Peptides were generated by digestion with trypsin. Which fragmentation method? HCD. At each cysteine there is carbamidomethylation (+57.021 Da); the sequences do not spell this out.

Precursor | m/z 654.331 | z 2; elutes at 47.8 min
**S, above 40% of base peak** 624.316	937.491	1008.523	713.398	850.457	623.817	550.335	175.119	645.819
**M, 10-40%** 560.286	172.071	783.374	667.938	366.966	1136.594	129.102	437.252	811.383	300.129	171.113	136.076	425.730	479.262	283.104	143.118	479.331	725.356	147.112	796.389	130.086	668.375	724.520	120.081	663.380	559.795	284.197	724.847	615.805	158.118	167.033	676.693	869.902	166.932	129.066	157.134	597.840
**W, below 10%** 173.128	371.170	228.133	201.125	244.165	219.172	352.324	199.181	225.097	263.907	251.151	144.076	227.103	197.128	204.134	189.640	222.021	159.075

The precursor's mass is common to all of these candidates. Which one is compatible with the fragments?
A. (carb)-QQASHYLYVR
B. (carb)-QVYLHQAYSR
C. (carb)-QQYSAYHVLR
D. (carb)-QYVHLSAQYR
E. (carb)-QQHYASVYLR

A, peptide (carb)-QQASHYLYVR. Matched b and y ions per candidate: 12 for A, 4 for B, 5 for C, 4 for D and 6 for E.

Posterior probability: 0.99
Assignments: y(1) +R 175.119, y(3) +YV 437.252, y(4) +L 550.335, y(5) +Y 713.398, y(6) +H 850.457, y(6)^2 425.730, y(7) +S 937.491, y(8) +A 1008.523, y(9) +Q 1136.594, b(1) +(carb)-Q 172.071, b(2) +Q 300.129, b(3) +A 371.170, y(9)-H2O^2 559.795, y(9)-NH3^2 560.286, b(2)-NH3 283.104, a(1) 144.076, prec-NH3^2 645.819, internal AS 159.075, internal SH 225.097, imm Y 136.076